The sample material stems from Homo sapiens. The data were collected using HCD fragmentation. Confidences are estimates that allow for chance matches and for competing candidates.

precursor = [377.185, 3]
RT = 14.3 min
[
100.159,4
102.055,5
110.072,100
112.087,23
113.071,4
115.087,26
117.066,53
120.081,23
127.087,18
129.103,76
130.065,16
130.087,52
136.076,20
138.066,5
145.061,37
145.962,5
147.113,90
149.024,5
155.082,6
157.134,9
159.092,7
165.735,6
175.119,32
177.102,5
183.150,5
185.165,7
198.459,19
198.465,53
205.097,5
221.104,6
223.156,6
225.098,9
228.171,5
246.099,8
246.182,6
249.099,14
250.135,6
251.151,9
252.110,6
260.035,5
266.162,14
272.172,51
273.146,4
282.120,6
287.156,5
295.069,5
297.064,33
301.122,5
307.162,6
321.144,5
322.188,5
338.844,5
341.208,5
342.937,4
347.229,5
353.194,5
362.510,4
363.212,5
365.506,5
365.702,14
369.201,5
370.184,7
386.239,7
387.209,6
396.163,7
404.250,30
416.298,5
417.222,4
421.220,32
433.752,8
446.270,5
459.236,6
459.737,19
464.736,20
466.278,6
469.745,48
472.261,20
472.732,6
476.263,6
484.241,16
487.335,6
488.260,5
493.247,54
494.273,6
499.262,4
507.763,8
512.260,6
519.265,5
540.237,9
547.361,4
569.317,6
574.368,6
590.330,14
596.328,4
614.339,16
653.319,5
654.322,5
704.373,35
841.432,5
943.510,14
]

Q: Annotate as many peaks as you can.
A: 147.113 = y1+ +K, 246.182 = y2+ +V, 347.229 = y3+ +T, 404.250 = y4+ +G, 590.330 = y5+ +W, 704.373 = y6+ +N, 841.432 = y7+ +H, 421.220 = y7++, 464.736 = y8++ +S, 493.247 = y9++ +G, 145.061 = b2+ +GS, 129.103 = y1-H2O+, 130.087 = y1-NH3+, 228.171 = y2-H2O+, 386.239 = y4-H2O+, 287.156 = y5-NH3++, 484.241 = y9-H2O++, 117.066 = a2+, 282.120 = GSH internal, 396.163 = GSHN internal, 110.072 = imm(H), 159.092 = imm(W)

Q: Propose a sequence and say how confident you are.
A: GSGSHNWGTVK 99%

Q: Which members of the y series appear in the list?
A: y1, y2, y3, y4, y5, y6, y7, y8 and y9.